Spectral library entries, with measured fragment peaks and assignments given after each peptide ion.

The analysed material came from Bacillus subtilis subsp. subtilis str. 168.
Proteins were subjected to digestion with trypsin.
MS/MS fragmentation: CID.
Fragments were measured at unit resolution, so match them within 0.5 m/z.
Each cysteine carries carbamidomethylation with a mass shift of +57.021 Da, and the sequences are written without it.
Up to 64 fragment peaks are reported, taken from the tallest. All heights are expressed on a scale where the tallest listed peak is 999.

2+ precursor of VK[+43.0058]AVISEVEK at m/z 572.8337
228.1,43;
234.1,32;
254.1,86 = b2-NH3;
271.2,138 = b2;
325.2,60 = b3-NH3;
331.2,36;
342.2,135 = b3;
375.3,54 = y3;
396.2,51;
400.3,120;
401.4,37;
413.3,53 = a4;
424.1,41;
429.2,31;
430.2,64;
441.2,119 = b4;
458.3,93;
484.3,67;
486.8,39;
492.5,64;
497.5,37;
498.5,73;
504.3,56 = y4;
506.8,28;
511.4,65;
514.5,67;
520.5,32;
523.3,108 = y9++;
526.5,30;
528.5,32;
529.4,183;
530.4,30;
537.5,71;
541.4,75;
542.4,80;
543.7,48;
545.5,31;
546.4,38;
550.7,241;
551.4,843;
554.4,214 = b5;
555.3,238;
556.4,47;
558.5,90;
563.5,665 = precursor-H2O++;
564.4,223;
591.3,193 = y5;
649.7,26;
704.4,365 = y6;
705.5,56 = y6 iso1;
741.1,42;
744.3,37;
750.7,29;
751.5,55;
785.4,54 = y7-H2O;
803.4,314 = y7;
804.2,40 = y7 iso1;
815.5,36;
874.5,999 = y8;
875.6,159 = y8 iso1;
884.5,36;
911.6,106;
912.5,38;
998.5,39 = b9
ID confidence: 0.85

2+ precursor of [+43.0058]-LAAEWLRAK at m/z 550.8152
218.1,27 = y2;
228.2,114 = b2;
243.1,41;
244.2,37;
272.2,27;
299.2,69 = b3;
357.3,51 = y3-NH3;
374.3,81 = y3;
402.0,41;
428.3,78 = b4;
430.0,789;
437.5,141 = y7++;
448.6,44;
473.0,265 = y8++;
485.3,128;
486.4,35;
487.4,106 = y4;
488.4,48;
491.5,24;
502.3,29;
506.2,27;
520.3,45;
521.1,66;
529.5,999;
530.4,105;
531.2,73;
533.5,82;
534.4,57;
536.7,105;
537.6,32;
542.2,763 = precursor-H2O++;
543.0,283;
598.5,109;
599.6,31;
614.4,26 = b5;
655.5,26 = y5-H2O;
673.6,233 = y5;
674.6,100 = y5 iso1;
675.5,27;
684.6,44;
705.6,41;
709.6,37;
710.5,73;
711.7,28;
726.3,48;
727.6,44 = b6;
740.0,25;
761.5,24;
802.6,149 = y6;
803.5,50 = y6 iso1;
839.6,67;
840.7,44;
858.6,147;
859.6,92;
873.7,74;
874.7,73;
883.7,42 = b7;
896.5,48;
911.7,31;
944.7,89 = y8;
945.7,32 = y8 iso1;
954.7,43 = b8;
955.7,34 = b8 iso1;
972.7,28
ID confidence: 0.90